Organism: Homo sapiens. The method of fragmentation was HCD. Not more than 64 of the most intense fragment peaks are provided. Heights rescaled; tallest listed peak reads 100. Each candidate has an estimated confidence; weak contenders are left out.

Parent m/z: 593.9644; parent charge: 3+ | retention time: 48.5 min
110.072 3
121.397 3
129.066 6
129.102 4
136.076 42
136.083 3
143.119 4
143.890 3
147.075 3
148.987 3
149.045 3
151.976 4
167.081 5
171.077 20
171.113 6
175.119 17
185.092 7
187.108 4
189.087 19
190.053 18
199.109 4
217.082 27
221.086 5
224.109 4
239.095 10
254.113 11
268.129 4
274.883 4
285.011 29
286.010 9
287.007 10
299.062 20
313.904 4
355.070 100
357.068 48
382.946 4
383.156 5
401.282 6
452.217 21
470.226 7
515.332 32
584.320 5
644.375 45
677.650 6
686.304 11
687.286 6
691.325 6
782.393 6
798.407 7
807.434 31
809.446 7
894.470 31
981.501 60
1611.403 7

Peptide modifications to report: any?
Modifications to report: none.

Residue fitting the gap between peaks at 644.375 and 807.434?
Gap of 163.059 observed, consistent with residue mass 163.063 for tyrosine (Y).

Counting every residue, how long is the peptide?
16 residues in total.

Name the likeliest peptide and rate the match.
1) TDPSSPTISSYENLLR [99%]

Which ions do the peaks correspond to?
m/z 136.076: immonium Y
m/z 167.081: PS-H2O internal
m/z 171.113: PT-CO internal
m/z 175.119: y1
m/z 185.092: PS internal
m/z 189.087: a2
m/z 199.109: PT internal
m/z 217.082: b2
m/z 383.156: b4-H2O
m/z 470.226: PSSPT internal
m/z 515.332: y4
m/z 644.375: y5
m/z 686.304: b7
m/z 807.434: y6
m/z 894.470: y7
m/z 981.501: y8

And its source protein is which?
Spindle and kinetochore-associated protein 3 (SKA3, Q8IX90), residues 342 to 357.

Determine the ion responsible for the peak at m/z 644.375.
m/z 644.375: y5, the last 5 residues (ENLLR), charge 1+.